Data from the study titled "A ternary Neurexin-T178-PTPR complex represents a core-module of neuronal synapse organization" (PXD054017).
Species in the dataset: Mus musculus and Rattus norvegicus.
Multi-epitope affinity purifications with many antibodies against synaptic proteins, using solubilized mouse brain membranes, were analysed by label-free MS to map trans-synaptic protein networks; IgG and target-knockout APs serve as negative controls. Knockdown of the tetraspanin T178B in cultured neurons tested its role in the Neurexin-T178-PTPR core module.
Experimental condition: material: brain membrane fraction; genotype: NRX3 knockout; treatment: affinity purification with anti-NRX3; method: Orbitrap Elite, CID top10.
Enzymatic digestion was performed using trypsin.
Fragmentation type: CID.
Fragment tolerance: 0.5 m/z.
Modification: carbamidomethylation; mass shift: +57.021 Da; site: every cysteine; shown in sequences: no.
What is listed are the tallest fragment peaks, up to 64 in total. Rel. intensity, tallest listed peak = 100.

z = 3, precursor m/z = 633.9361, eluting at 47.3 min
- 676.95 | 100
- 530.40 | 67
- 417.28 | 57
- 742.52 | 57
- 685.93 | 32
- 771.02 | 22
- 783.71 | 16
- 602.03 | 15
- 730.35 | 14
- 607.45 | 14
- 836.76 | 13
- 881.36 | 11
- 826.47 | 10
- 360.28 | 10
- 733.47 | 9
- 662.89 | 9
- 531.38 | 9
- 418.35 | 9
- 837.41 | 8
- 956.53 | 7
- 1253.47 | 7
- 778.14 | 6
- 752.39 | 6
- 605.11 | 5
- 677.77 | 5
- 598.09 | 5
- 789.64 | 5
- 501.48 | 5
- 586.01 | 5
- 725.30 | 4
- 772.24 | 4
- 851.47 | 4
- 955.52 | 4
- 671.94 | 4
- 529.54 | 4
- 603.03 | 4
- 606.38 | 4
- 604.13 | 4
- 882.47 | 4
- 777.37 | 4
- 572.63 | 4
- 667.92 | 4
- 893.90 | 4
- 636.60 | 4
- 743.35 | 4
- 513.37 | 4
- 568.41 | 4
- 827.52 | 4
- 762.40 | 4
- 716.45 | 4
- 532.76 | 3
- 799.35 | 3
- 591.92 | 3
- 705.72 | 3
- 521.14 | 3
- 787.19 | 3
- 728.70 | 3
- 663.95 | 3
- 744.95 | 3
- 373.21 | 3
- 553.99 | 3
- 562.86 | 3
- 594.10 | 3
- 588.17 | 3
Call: HFCCFECETVLGGQR
Confidence: 99%
Cleavages seen: 6 of 14
Observed mass: 1898.786 Da
Stretches of unproven order: H1-F5, C7-E8, T9-V10, G13-R15
Matched peaks: 676.95 is b10-H2O²⁺; 530.40 is y5; 417.28 is y4; 742.52 is b11²⁺; 685.93 is b10²⁺; 771.02 is b12²⁺; 730.35 is y7; 881.36 is b6; 360.28 is y3; 733.47 is b11-H2O²⁺; 531.38 is y5 M+1; 418.35 is y4 M+1; 1253.47 is b9-H2O; 752.39 is b5; 882.47 is b6 M+1; 513.37 is y5-NH3